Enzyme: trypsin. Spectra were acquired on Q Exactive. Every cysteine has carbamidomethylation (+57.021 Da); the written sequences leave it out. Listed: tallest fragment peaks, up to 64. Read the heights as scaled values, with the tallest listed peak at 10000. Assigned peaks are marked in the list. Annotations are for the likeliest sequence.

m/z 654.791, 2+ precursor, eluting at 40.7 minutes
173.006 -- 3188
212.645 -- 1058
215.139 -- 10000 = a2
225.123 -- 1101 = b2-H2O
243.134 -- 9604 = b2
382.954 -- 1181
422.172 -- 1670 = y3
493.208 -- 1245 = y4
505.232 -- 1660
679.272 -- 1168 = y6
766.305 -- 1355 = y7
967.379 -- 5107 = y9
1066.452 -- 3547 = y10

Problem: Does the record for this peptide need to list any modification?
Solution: Modifications to report: none.

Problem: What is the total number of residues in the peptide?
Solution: Peptide length = 12 residues.

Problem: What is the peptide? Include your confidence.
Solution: ELVSNSADACDK (confidence 99%)

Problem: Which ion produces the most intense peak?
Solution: m/z 215.139 represents a2, namely the first 2 residues (EL), charge 1+, minus CO.

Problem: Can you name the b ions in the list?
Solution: b2.

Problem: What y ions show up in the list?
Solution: y3, y4, y6, y7, y9 and y10.

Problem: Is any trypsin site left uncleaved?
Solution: Zero missed sites.